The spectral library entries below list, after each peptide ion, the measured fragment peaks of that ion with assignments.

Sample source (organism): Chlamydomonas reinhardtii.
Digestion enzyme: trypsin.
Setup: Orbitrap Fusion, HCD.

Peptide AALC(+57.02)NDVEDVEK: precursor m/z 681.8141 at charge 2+
105.2696 [0.02],
115.0866 [0.22] a2,
123.0507 [0.03],
129.1021 [0.08] y1-H2O,
130.0862 [0.08] y1-NH3,
131.1179 [0.15],
133.0431 [0.21] immonium C(cam),
143.0815 [0.20] b2,
147.1128 [0.18] y1,
157.1335 [0.11] int AL-CO,
173.4830 [0.23],
178.0644 [0.03],
184.0715 [0.03],
185.1283 [0.05] int AL,
187.1077 [0.03],
211.1439 [0.20],
229.1180 [0.03] int VE,
230.0590 [0.03],
230.0767 [0.03] int ND,
238.1552 [0.02] b3-H2O,
240.1342 [0.06],
246.1266 [0.07] int LC(+57.02)-CO,
256.1651 [0.20] b3,
257.0950 [0.11],
258.0541 [0.03],
258.1447 [0.14] y2-H2O,
273.1921 [0.09],
274.1216 [0.27] int LC(+57.02),
275.0803 [0.13] int C(+57.02)N,
276.1550 [0.27] y2,
303.1114 [0.05],
325.1864 [0.02],
329.1450 [0.09] int NDV,
344.1449 [0.10] int DVE,
345.1586 [0.06] int ALC(+57.02),
373.0801 [0.05],
373.1532 [0.03],
375.2234 [0.22] y3,
388.2006 [0.07] a4,
390.1072 [0.17] int C(+57.02)ND,
399.1684 [0.03],
416.1963 [0.06] b4,
439.2306 [0.02],
443.2134 [0.04] int VEDV,
444.1546 [0.04],
458.1889 [0.03] int NDVE,
459.1715 [0.07] int DVED,
461.1813 [0.03],
472.1498 [0.03],
489.1759 [0.07] int C(+57.02)NDV,
490.2503 [0.36] y4,
503.1923 [0.09] int LC(+57.02)ND,
515.1547 [0.03],
522.1857 [0.03],
543.2228 [0.02],
545.2284 [0.04] y9-H2O^2,
545.7218 [0.05] y9-NH3^2,
554.2339 [0.46] y9^2,
555.2030 [0.03],
556.1882 [0.03],
558.2388 [0.03],
573.2150 [0.09],
574.2638 [0.03],
585.2327 [0.03],
601.2842 [0.09] y5-H2O,
602.2627 [0.05] y5-NH3,
610.7766 [0.44] y10^2,
619.2927 [0.51] y5,
628.2395 [0.07] b6-NH3,
643.6661 [0.03],
645.2661 [0.04] b6,
646.2932 [0.04] y11^2,
651.7906 [0.02],
653.0845 [0.02],
658.1086 [0.02],
659.3026 [0.04],
672.2834 [0.04],
672.8086 [0.03] precursor-H2O^2,
673.3084 [0.04] precursor-H2O^2 isotope,
718.3615 [0.36] y6,
727.3077 [0.06] b7-NH3,
733.2444 [0.10],
781.3322 [0.03],
809.4368 [0.02],
832.3128 [0.03],
833.3879 [0.35] y7,
930.4063 [0.05] y8-NH3,
947.4310 [1.00] y8,
958.3982 [0.02],
963.3627 [0.03],
988.4037 [0.03] b9,
1024.4271 [0.02],
1082.2991 [0.02],
1088.4739 [0.03],
1089.4473 [0.04] y9-H2O,
1090.4309 [0.10] y9-NH3,
1107.4607 [0.99] y9,
1118.4288 [0.03],
1148.5990 [0.02],
1220.5460 [0.18] y10
Match confidence: 0.99